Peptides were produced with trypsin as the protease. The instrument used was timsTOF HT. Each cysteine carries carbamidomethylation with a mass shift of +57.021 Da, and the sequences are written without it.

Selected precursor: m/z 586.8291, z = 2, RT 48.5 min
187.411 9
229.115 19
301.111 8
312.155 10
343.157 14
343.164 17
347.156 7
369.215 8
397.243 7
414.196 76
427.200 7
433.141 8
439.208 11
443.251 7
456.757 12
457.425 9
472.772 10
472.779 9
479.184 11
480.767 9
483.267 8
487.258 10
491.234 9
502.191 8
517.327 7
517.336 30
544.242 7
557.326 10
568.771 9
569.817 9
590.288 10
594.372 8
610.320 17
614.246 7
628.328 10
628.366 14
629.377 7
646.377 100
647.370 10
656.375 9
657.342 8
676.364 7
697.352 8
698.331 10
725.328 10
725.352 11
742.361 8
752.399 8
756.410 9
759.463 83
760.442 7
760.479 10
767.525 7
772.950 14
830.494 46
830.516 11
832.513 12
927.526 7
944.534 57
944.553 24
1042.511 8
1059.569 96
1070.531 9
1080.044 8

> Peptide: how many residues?
It has 11 residues.

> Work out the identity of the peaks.
y5 517.336; y6 +E 646.377; y7 +I 759.463; y8 +A 830.494; y9 +N 944.534; y9(2+) 472.772; y10 +D 1059.569; b2 +ID 229.115; b3 +N 343.164; b4 +A 414.196; y6-H2O 628.366; y9-NH3 927.526; b7-H2O 725.352; internal DNA 301.111; internal IESL 443.251

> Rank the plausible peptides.
#1 IDNAIESLIGK (0.99)

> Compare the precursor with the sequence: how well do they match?
We calculate m/z 586.8297, so the error is -1.0 ppm.

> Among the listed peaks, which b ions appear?
b2, b3 and b4.

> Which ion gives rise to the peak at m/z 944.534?
m/z 944.534 is y9: the last 9 residues (NAIESLIGK), charge 1+.